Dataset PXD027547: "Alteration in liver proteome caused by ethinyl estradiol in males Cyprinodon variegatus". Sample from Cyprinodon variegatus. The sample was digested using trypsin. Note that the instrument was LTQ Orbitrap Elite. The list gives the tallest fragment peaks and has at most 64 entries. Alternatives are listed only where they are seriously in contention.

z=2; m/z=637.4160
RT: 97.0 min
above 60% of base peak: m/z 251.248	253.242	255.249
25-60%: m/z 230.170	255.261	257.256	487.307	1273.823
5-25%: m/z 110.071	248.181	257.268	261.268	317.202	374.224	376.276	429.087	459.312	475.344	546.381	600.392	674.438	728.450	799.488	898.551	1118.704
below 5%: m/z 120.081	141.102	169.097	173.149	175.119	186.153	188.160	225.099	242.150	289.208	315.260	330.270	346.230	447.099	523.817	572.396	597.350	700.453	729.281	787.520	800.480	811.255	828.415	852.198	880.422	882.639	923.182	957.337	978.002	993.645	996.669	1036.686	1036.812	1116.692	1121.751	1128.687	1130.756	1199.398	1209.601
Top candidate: [+229.1629]-SGLIQAVK[+229.1629]
Certainty: secure
Molecular formula: C52[13C]8H106N12[15N]2O15; Explained intensity: 36%; Backbone bonds with an ion: 7 of 7; From protein: Oligoribonuclease, mitochondrial (A0A3Q2FTA0); Order not fixed by the main ion series: none
What each peak is: 230.170 [whole tag] | 289.208 [a1] | 317.202 [b1] | 346.230 [a2] | 374.224 [b2] | 376.276 [y1] | 459.312 [a3] | 475.344 [y2] | 487.307 [b3] | 546.381 [y3] | 572.396 [a4] | 600.392 [b4] | 674.438 [y4] | 700.453 [a5] | 728.450 [b5] | 787.520 [y5] | 799.488 [b6] | 898.551 [b7] | 1273.823 [prec]